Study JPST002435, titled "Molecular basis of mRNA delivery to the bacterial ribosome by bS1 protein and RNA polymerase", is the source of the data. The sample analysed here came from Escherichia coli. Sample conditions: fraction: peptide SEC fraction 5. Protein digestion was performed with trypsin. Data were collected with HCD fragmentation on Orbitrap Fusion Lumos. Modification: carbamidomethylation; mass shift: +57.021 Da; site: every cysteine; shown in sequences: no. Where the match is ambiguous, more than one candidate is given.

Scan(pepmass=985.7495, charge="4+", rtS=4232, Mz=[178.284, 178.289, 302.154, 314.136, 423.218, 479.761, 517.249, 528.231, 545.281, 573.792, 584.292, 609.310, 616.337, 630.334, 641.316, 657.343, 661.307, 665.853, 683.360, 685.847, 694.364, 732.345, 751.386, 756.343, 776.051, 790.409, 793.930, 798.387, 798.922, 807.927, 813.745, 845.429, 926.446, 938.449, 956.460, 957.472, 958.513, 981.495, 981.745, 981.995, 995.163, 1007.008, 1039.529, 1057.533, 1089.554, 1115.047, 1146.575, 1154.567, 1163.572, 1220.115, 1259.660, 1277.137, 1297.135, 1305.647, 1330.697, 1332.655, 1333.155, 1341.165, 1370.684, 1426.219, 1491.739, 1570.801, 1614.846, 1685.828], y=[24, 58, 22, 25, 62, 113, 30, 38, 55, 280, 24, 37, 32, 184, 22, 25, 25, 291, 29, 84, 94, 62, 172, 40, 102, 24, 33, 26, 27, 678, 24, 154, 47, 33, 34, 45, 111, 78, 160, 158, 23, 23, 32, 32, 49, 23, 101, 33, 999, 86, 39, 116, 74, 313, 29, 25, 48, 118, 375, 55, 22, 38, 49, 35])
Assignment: GHHTDIAIIMGLAGNLPDTVDIDSIPSFIQDVNTHGR 99%
Modifications: none; Molecular formula: C171H271N49O56S; Explained intensity: 94%; Cleavages seen: 23 of 36; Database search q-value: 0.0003; Protein match: L-serine dehydratase 2 (sdaB, P30744); Residues: 59-95; Protein's organism: Escherichia coli; Residues whose order the peaks leave open: G1-I6, D21-I22, S24-I25, P26-F28, N33-R37
Marked peaks:
y21(2+): 1163.572
b16(2+): 807.927
y12: 1370.684
y24(2+): 1305.647
b13(2+): 665.853
b11(2+): 573.792
b12(2+): 630.334
b15(2+): 751.386
p-17(4+) M+1: 981.745
p-17(4+) M+2: 981.995
b8: 845.429
y25(2+): 1341.165
y23(2+): 1277.137
b9(2+): 479.761
b9: 958.513
y21(3+): 776.051
b11: 1146.575
b14(2+): 694.364
y22(2+): 1220.115
y12(2+): 685.847
p-17(4+): 981.495
y24-17(2+): 1297.135
b7: 732.345
b8(2+): 423.218
y27(2+): 1426.219
b10(2+): 545.281
b10: 1089.554
b16: 1614.846
y25-17(2+) M+1: 1333.155
y8: 926.446
y17(2+): 957.472
b12: 1259.660
PDTVD internal: 528.231
y14: 1570.801
y15: 1685.828
y21-18(2+): 1154.567
y19(2+): 1057.533
y9: 1039.529
b13: 1330.697
y6: 683.360
b16-18(2+): 798.922
y7: 798.387
b6: 661.307
y25-17(2+): 1332.655
b3-18: 314.136
y5: 584.292
y22(3+): 813.745
y18(2+): 1007.008
y20(2+): 1115.047
IMG internal: 302.154
y28(2+): 1491.739
PDTVDI internal: 641.316